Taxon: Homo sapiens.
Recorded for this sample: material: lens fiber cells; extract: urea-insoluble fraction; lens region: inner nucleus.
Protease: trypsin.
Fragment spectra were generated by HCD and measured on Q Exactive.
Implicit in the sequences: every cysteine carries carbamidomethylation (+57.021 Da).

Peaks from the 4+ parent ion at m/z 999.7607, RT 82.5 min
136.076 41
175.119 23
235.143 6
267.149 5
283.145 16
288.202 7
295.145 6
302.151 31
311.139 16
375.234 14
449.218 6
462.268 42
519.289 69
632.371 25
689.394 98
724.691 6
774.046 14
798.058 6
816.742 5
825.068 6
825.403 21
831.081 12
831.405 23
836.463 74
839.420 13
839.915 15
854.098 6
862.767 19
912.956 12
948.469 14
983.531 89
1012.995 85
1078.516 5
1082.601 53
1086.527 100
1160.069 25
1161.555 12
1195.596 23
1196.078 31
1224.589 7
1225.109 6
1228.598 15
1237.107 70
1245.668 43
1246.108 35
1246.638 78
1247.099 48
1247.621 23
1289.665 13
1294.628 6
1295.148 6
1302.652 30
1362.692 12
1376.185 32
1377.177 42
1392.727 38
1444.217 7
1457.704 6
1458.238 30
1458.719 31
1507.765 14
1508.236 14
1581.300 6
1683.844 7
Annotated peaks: none made
Top candidate: none found